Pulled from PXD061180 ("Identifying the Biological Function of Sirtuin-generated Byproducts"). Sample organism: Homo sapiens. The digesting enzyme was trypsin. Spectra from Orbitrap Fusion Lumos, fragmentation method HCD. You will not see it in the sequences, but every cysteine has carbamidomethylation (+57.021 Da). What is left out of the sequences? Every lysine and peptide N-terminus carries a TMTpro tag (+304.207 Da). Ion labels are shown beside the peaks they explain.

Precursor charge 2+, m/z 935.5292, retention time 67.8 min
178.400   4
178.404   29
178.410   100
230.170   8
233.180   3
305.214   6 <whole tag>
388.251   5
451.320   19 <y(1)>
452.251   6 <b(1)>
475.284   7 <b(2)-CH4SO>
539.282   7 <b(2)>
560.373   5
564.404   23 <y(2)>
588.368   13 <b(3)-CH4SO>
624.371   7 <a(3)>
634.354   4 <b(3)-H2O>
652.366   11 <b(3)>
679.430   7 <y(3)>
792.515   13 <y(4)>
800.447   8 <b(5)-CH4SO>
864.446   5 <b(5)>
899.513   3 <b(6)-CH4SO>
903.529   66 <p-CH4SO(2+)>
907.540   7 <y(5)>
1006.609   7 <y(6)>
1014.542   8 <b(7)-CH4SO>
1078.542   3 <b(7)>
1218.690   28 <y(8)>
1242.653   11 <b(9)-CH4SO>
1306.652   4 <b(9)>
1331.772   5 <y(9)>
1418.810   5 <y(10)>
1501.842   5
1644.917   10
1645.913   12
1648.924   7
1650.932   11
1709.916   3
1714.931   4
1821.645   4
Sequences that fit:
1. M[+15.9949]SLPDVDLDLK | very strong
Molecular formula: C70[13C]14H142N14[15N]4O26S | Precursor mass error: +1.3 ppm | Share of listed intensity explained: 57% | Cleavages seen: 9 of 10 | Protein: Neuroblast differentiation-associated protein AHNAK (AHNAK, Q09666) | Residues: 1067-1077 | Species: Homo sapiens | Precursor neutral mass: 1869.044 Da